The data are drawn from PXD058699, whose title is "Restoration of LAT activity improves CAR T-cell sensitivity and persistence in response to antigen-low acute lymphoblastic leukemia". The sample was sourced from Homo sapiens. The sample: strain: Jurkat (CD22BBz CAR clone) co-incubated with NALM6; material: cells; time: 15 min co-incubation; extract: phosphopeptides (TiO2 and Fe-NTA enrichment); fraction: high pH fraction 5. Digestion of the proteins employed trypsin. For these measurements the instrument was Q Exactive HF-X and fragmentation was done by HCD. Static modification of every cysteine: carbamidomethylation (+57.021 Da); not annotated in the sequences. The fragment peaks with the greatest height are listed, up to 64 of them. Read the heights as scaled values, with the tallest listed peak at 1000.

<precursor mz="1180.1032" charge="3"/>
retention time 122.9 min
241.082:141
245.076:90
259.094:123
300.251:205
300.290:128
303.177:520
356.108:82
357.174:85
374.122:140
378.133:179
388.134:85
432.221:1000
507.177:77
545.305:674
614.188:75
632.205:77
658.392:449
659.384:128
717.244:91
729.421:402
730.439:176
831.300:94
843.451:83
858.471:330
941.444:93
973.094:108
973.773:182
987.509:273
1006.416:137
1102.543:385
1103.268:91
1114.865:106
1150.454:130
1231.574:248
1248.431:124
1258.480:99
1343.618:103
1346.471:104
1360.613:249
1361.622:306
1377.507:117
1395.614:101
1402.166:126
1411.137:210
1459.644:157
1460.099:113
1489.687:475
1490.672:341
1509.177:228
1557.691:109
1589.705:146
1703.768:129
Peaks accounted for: y2+ at 303.177 | y3+ at 432.221 | y4+ at 545.305 | y5+ at 658.392 | y6+ at 729.421 | y7+ at 858.471 | y8+ at 987.509 | y9+ at 1102.543 | y10+ at 1231.574 | y11+ at 1360.613 | y12+ at 1489.687 | y14+ at 1703.768 | b3+ at 357.174 | y11-NH3+ at 1343.618 | int. EE-H2O at 241.082 | int. ED at 245.076 | int. EE at 259.094 | int. EED-H2O at 356.108 | int. EED at 374.122 | int. DFD at 378.133 | int. EEE at 388.134 | int. EDFD at 507.177 | y11+ isotope at 1361.622
Best match: VEQES[Phospho]S[Phospho]S[Phospho]DDNLEDFDVEEEDEEALIEQR
Reliability: favoured, 80%
Neutral mass: 3537.288 Da